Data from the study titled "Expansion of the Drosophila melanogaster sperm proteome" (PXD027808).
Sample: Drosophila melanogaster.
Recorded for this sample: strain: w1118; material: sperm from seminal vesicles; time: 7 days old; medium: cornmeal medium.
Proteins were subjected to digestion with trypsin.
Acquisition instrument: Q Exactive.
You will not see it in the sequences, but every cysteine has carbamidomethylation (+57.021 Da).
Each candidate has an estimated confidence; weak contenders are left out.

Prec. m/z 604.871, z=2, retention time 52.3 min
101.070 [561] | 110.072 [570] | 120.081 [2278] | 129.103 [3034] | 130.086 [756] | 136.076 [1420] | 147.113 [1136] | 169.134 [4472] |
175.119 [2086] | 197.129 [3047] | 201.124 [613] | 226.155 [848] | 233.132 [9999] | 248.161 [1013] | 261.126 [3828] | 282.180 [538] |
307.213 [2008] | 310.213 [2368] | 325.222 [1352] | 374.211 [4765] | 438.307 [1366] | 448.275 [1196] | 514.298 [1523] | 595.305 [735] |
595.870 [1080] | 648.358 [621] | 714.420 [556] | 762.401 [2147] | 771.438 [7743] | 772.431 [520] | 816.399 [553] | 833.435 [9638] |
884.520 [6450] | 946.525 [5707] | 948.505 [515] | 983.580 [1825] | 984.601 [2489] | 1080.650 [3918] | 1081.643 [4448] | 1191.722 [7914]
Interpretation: KPVIGTVPLER [very high, 99%]
Modifications: none
Molecular formula: C55H97N15O15
Intensity explained: 31%
Taxon: Drosophila melanogaster
Order not fixed by the main ion series: T6-V7, P8-E10
Fragment ions: 175.119 y_1 | 514.298 y_4 | 714.420 y_6 | 771.438 y_7 | 884.520 y_8 | 983.580 y_9 | 1080.650 y_10 | 226.155 b_2 | 325.222 b_3 | 438.307 b_4 | 307.213 b_3-H2O | 595.870 prec-H2O++ | 310.213 PVI internal